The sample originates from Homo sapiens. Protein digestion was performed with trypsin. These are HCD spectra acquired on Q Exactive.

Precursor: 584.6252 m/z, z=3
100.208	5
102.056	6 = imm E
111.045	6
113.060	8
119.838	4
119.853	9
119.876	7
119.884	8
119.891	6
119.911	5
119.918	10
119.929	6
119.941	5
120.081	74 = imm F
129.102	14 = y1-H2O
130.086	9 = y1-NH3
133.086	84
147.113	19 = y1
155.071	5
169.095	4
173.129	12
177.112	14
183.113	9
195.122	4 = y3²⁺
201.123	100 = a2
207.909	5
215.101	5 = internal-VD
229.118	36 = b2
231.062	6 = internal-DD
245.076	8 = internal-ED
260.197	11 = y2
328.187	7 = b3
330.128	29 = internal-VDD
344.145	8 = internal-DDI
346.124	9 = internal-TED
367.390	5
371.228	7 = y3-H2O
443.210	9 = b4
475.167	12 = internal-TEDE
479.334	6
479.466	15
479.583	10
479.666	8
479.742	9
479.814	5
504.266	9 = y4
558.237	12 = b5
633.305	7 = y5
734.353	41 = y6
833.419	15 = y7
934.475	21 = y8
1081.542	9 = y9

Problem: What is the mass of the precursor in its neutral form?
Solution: The value is 1750.854 Da, the product of (m/z − 1.00728) and 3.

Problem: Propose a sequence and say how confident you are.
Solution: DLVDDIFTVTEDEIK (near certain)

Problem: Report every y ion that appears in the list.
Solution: y1, y2, y3, y4, y5, y6, y7, y8 and y9.